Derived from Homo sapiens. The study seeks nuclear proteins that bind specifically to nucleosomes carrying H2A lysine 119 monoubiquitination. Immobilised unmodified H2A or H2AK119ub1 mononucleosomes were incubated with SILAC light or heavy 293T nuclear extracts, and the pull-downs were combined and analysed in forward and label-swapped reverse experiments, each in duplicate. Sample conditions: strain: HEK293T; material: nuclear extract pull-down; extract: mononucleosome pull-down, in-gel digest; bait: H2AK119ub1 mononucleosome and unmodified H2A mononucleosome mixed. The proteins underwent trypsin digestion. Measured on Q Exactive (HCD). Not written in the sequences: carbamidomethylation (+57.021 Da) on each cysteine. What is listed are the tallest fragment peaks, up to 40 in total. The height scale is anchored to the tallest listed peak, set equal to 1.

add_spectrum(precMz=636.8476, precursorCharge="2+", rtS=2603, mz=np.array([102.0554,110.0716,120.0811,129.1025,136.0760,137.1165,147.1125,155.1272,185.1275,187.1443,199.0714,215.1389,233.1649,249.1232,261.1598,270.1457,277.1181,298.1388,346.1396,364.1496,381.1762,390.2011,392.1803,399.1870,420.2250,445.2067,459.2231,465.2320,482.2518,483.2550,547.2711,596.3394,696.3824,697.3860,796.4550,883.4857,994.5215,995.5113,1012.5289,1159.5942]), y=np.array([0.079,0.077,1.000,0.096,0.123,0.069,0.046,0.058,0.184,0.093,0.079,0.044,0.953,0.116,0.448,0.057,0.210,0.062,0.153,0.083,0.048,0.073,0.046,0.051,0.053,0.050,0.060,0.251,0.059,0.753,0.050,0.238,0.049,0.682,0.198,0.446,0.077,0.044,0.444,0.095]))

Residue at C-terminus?
Arginine [R].

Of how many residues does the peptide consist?
Length: 11 residues.

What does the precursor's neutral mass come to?
Neutral mass = 2 × (m/z − 1.00728) = 1271.681 Da.

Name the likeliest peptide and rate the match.
IFESVTLPSNR(+10.01) [confident, 99%]

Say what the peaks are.
102.0554 → Imm-E
120.0811 → Imm-F
185.1275 → y1
187.1443 → int TL-CO
215.1389 → int TL
233.1649 → a2
249.1232 → int FE-CO
261.1598 → b2
277.1181 → int FE
346.1396 → int FES-H2O
364.1496 → int FES
390.2011 → b3
459.2231 → b4-H2O
483.2550 → y4
596.3394 → y5
697.3860 → y6
796.4550 → y7
883.4857 → y8
994.5215 → y9-H2O
995.5113 → y9-NH3
1012.5289 → y9
1159.5942 → y10

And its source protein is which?
Histone-lysine N-methyltransferase 2A (KMT2A, Q03164), residues 711 to 721.